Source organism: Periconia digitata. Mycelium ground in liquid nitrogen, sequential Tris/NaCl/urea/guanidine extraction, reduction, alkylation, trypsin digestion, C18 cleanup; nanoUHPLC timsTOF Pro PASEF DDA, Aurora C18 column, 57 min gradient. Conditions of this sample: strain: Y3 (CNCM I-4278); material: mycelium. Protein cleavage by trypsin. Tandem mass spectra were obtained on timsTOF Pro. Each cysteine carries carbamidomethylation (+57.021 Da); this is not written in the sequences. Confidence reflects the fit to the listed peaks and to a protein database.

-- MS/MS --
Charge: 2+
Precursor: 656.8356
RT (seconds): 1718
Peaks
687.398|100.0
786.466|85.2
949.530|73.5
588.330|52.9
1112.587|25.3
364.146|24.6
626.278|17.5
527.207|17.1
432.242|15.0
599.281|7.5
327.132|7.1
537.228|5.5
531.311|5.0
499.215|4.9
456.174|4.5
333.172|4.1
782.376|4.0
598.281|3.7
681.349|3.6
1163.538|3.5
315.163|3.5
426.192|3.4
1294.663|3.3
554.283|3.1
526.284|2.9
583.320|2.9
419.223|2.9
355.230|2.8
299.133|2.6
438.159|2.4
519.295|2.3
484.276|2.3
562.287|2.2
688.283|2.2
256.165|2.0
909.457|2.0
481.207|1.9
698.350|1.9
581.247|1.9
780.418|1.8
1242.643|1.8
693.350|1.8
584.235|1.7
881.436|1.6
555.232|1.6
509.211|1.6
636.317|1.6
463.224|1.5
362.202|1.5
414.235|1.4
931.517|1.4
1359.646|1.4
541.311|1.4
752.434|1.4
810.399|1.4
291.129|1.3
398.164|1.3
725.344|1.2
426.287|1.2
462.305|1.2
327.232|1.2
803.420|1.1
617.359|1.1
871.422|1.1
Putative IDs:
#1 AEYYVVGVVEGK [secure, 99%]
Chemical formula: C61H93N13O19; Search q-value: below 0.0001; Residues whose order the peaks leave open: A1-E2, E10-K12
Ion assignments:
m/z 687.40: y(7)
m/z 786.47: y(8)
m/z 949.53: y(9)
m/z 588.33: y(6)
m/z 1112.59: y(10)
m/z 364.15: b(3)
m/z 626.28: b(5)
m/z 527.21: b(4)
m/z 432.24: y(4)
m/z 327.13: internal YY
m/z 531.31: y(5)
m/z 499.22: a(4)
m/z 456.17: internal EYY
m/z 333.17: y(3)
m/z 782.38: b(7)
m/z 598.28: a(5)
m/z 315.16: y(3)-H2O
m/z 419.22: internal YVVG
m/z 355.23: internal VVGV
m/z 438.16: internal EYY-H2O
m/z 256.17: internal VVG
m/z 881.44: b(8)
m/z 362.20: internal YVV
m/z 414.24: y(4)-H2O
m/z 931.52: y(9)-H2O
m/z 725.34: b(6)